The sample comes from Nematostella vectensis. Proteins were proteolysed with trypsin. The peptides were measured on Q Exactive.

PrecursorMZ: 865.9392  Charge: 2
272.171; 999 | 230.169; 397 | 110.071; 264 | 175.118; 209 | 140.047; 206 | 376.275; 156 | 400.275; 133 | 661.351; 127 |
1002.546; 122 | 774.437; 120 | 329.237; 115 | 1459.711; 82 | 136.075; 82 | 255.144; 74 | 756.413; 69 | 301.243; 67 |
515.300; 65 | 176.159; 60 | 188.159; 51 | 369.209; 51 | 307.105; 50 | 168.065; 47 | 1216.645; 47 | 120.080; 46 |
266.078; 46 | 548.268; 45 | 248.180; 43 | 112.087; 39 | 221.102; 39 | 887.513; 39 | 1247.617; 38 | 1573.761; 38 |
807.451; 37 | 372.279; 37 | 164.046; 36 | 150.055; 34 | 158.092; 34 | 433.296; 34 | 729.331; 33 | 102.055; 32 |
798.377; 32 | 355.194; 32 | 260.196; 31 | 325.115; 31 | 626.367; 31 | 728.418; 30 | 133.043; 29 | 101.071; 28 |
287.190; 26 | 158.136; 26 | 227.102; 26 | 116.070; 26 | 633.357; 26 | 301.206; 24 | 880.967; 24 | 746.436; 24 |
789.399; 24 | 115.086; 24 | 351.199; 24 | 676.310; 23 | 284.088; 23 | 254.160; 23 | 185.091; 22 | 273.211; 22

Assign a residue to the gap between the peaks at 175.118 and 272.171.
They sit 97.053 apart, and that matches proline (P) (residue mass 97.053).

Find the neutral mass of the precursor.
It comes to 1729.864 Da, via (m/z − 1.00728) × 2.

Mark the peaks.
112.09 -> imm(R-NH3), 133.04 -> imm(C(cam)), 158.09 -> y1-NH3, 175.12 -> y1, 230.17 -> intact tag, 254.16 -> y2-H2O, 255.14 -> y2-NH3, 272.17 -> y2, 287.19 -> b1, 548.27 -> b3, 633.36 -> a4, 661.35 -> b4, 729.33 -> y6, 746.44 -> a5, 774.44 -> b5, 887.51 -> b6, 1002.55 -> b7, 1247.62 -> b9, 1459.71 -> b11

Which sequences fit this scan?
[+229.1629]-GC[+57.0215]TLILDMNPDPR - very high, 99%

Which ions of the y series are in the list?
y1, y2 and y6.

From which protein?
alpha-L-fucosidase (NEMVEDRAFT_v1g203311, A7RWS4), residues 312 to 324.

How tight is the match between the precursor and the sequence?
Against the calculated m/z of 865.9420, the error is -3.2 ppm.